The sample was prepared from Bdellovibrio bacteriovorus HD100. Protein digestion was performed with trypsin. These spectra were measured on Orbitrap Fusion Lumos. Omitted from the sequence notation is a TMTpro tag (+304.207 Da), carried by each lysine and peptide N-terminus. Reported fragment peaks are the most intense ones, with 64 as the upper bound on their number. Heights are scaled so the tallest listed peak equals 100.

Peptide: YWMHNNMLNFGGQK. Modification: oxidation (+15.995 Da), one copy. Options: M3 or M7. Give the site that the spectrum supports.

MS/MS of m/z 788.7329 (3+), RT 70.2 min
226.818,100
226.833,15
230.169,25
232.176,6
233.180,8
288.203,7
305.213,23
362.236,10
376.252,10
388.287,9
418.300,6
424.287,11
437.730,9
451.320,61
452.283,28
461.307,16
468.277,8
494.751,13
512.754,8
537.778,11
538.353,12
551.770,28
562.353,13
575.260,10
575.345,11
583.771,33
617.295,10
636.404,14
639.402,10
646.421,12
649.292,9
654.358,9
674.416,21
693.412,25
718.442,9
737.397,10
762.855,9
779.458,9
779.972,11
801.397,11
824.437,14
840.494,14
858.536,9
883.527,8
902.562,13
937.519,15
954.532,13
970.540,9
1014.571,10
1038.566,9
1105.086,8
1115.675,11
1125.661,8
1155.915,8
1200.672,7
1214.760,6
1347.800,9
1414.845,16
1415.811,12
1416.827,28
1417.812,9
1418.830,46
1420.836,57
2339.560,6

The signal assigned to b6++ at 583.771 and b3 at 801.397 is compatible with M3 and not with M7. The modification sits at M3, so the peptide is YWM[Oxidation]HNNMLNFGGQK.

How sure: firm
Marked peaks: 305.213 intact tag | 451.320 y1 | 468.277 b1 | 562.353 y2-NH3 | 575.260 b6-NH3++ | 583.771 b6++ | 636.404 y3 | 649.292 b7++ | 654.358 b2 | 737.397 b3-CH4SO | 762.855 b9++ | 801.397 b3 | 840.494 y5 | 954.532 y6